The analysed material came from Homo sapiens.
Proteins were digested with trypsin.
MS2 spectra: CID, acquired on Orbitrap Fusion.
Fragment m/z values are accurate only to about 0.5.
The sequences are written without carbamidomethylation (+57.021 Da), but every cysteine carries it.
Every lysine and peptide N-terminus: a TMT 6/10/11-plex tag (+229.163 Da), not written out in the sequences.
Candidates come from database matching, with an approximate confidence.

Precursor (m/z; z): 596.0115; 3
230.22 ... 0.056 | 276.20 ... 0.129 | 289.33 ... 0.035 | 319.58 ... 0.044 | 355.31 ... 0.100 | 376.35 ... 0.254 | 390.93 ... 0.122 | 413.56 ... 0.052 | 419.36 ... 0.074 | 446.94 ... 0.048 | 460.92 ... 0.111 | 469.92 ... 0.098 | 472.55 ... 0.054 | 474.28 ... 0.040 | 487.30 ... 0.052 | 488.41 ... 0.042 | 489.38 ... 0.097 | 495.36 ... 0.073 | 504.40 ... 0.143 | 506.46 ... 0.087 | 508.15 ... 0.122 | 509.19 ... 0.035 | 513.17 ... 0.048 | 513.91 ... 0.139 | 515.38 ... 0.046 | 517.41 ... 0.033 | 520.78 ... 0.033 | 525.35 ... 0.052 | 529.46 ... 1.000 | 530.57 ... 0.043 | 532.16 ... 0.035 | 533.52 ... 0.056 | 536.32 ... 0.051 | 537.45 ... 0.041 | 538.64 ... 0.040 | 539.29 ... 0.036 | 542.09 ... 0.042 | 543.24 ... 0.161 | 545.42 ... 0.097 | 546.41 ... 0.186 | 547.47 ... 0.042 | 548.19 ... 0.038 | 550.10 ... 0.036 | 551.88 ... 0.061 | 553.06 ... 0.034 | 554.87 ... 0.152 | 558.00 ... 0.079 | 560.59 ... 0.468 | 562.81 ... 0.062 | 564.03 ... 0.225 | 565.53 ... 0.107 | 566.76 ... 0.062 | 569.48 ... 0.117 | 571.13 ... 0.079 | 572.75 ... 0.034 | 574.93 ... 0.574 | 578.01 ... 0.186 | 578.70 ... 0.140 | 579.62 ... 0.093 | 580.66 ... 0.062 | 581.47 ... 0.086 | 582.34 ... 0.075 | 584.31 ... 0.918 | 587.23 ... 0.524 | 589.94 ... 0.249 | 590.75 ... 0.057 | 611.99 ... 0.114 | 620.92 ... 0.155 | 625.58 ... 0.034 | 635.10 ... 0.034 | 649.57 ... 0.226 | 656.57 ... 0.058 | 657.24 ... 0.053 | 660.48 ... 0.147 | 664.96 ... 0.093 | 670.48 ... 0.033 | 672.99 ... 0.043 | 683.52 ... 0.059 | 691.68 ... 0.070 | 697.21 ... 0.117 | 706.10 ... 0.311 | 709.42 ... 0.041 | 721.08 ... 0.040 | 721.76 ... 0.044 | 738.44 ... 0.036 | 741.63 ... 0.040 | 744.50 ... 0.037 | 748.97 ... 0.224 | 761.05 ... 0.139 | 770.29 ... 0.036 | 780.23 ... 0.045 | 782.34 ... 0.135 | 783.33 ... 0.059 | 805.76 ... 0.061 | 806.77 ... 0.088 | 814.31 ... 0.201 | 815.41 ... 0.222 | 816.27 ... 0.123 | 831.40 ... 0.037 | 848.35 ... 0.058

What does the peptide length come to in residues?
Peptide length = 14 residues.

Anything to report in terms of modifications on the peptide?
No.

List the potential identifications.
TGHIAAGTSTNGIK (0.99)

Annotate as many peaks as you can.
376.35  y1
489.38  y2
546.41  y3
660.48  y4
574.93  y10++
525.35  b3
709.42  b5
355.31  b5++
390.93  b6++
469.92  b8++
564.03  b10++
620.92  b11++
649.57  b12++
706.10  b13++
529.46  y3-NH3
611.99  b11-H2O++
530.57  y3-NH3 isotope
547.47  y3 isotope

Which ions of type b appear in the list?
b3, b5, b6, b8, b10, b11, b12 and b13.

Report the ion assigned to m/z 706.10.
The peak at m/z 706.10 belongs to b13++, i.e. the first 13 residues (TGHIAAGTSTNGI), charge 2+.

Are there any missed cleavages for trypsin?
The peptide contains none.